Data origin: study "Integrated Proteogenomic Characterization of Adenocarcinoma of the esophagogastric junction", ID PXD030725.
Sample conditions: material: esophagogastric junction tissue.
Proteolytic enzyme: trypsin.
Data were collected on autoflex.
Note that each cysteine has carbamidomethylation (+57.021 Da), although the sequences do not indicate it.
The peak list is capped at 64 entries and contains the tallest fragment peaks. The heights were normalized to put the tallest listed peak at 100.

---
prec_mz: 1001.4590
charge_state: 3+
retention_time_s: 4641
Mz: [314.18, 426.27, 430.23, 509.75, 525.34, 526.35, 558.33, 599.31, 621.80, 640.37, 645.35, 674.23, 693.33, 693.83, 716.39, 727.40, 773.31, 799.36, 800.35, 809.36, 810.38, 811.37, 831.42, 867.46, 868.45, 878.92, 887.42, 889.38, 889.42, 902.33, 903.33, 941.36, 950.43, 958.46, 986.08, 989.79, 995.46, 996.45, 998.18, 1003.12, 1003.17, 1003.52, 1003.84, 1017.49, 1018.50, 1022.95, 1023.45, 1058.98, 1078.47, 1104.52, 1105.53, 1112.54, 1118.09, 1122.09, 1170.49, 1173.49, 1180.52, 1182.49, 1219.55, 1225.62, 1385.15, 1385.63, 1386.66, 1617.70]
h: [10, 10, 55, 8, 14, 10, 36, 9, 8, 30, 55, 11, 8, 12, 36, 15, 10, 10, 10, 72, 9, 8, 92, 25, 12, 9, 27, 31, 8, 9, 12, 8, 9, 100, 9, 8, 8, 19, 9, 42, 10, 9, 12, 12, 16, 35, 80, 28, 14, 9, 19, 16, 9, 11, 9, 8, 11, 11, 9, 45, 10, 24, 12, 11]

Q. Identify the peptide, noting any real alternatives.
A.
#1 ALGALVDSCAPGLCPDWDSWDASKPVTN [confident, 99%]

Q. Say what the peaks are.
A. 426.27: b5, 430.23: y4, 525.34: b6, 558.33: y5, 640.37: b7, 645.35: y6, 716.39: y7, 727.40: b8, 800.35: y14-H2O^2, 809.36: y14^2, 831.42: y8, 887.42: b9, 889.38: y15^2, 958.46: b10, 995.46: p-H2O^3, 1017.49: y9, 1018.50: y9+i, 1022.95: y18^2, 1023.45: y18^2+i, 1104.52: y10, 1112.54: b12, 1173.49: y21-NH3^2, 1219.55: y11, 1225.62: b13, 1385.15: b26^2, 1385.63: b14, 1617.70: y14

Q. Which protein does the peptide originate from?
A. Filamin-A (FLNA, P21333), residues 197 to 224.

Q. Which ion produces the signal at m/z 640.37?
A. The signal at m/z 640.37 corresponds to b7, namely the first 7 residues (ALGALVD), charge 1+.